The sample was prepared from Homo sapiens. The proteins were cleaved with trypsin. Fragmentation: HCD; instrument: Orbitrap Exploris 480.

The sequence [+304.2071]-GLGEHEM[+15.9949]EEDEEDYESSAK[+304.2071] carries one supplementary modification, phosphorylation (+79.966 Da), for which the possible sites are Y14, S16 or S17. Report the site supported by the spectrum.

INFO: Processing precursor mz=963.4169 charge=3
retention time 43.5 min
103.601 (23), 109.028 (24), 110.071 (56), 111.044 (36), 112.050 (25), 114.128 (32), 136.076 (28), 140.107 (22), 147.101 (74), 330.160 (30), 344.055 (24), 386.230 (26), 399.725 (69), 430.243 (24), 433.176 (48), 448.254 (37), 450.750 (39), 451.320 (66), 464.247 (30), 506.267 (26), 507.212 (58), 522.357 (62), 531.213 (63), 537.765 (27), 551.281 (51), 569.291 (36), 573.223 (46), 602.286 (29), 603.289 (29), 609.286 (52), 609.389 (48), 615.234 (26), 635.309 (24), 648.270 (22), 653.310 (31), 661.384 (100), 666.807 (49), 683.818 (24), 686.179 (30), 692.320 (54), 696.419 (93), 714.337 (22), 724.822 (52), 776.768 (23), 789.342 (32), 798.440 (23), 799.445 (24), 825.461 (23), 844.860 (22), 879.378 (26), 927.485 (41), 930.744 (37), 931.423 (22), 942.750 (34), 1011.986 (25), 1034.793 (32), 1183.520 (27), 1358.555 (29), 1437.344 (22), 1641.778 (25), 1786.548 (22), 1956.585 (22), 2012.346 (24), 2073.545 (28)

Placement on Y14 fits y_4 at 696.419 and y_5 at 825.461; placement on S16 does not. The fragment evidence, y_3 at 609.389, y_4 at 696.419 and y_5 at 825.461, agrees with Y14 but not with S17. The site of modification is Y14; the peptide is [+304.2071]-GLGEHEM[+15.9949]EEDEEDY[+79.9663]ESSAK[+304.2071].

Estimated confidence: 99%
Peak annotations:
imm. H	110.071
imm. Y	136.076
b_5^2	399.725
y_1	451.320
b_6^2	464.247
y_2	522.357
b_7^2	537.765
b_8^2	602.286
y_3	609.389
y_8-NH3^2	648.270
b_4	661.384
b_9^2	666.807
y_4	696.419
b_5	798.440
b_5+i	799.445
y_5	825.461
b_6	927.485
y_7	1183.520